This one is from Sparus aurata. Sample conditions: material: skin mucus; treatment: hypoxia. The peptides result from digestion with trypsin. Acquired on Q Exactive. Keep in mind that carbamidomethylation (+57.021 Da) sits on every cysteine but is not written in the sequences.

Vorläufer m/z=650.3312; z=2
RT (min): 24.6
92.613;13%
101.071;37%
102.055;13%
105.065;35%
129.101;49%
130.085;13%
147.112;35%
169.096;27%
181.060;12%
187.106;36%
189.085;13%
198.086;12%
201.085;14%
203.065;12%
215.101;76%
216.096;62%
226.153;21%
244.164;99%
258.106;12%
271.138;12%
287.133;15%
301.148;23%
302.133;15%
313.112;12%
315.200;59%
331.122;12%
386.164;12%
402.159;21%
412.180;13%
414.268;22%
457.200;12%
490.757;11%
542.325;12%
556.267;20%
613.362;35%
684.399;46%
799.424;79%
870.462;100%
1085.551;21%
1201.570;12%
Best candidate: VDSQADAAQVAPK (99%)
Mods: none; Chemical formula: C54H90N16O21; Cleavages seen: 11 of 12; From protein: Ribosome quality control complex subunit NEMF (NEMF, A0A671V5B2); Species: Sparus aurata; Observed mass: 1298.648 Da; Stretches of unproven order: V1-D2
Ion assignments: [(101.071, "Q immonium"), (129.101, "y1-H2O+"), (130.085, "y1-NH3+"), (147.112, "y1+"), (169.096, "internal AP"), (187.106, "a2+"), (198.086, "internal SQ-H2O"), (203.065, "internal DS"), (215.101, "b2+"), (216.096, "internal SQ"), (226.153, "y2-H2O+"), (244.164, "y2+"), (258.106, "internal ADA"), (271.138, "internal AAQ"), (287.133, "internal SQA"), (302.133, "b3+"), (313.112, "internal DSQ-H2O"), (315.200, "y3+"), (331.122, "internal DSQ"), (386.164, "internal QADA"), (402.159, "internal DSQA"), (412.180, "b4-H2O+"), (414.268, "y4+"), (490.757, "y10-H2O++"), (542.325, "y5+"), (613.362, "y6+"), (684.399, "y7+"), (799.424, "y8+"), (870.462, "y9+"), (1085.551, "y11+")]